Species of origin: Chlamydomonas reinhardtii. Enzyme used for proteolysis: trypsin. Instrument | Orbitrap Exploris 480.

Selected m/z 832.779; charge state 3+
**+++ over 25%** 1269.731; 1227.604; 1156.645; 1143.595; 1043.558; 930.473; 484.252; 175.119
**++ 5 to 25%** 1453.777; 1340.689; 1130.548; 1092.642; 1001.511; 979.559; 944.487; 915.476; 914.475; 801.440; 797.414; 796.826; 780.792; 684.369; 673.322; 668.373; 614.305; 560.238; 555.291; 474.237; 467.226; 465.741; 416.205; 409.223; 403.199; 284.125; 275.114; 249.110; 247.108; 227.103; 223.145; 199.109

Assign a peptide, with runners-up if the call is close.
#1 KGDLNVGM[+15.9949]VLILPEGFELAPPDR (prob. 99%)

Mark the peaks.
- y1, 175.119
- b4-NH3++, 199.109
- internal-PE, 227.103
- b3-NH3, 284.125
- internal-VGM[+15.9949]V, 403.199
- b8++, 416.205
- b9++, 465.741
- y4-NH3, 467.226
- y4, 484.252
- y5, 555.291
- internal-PEGFE, 560.238
- y11++, 614.305
- y6, 668.373
- internal-PEGFEL, 673.322
- b7, 684.369
- y7, 797.414
- b9, 930.473
- y8, 944.487
- b10-CH4SO, 979.559
- y9, 1001.511
- b10, 1043.558
- b11-CH4SO, 1092.642
- y10, 1130.548
- b11, 1156.645
- y11, 1227.604
- b12, 1269.731
- y12, 1340.689
- y13, 1453.777

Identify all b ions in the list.
b7, b8, b9, b10, b11 and b12.

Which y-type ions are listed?
y1, y4, y5, y6, y7, y8, y9, y10, y11, y12 and y13.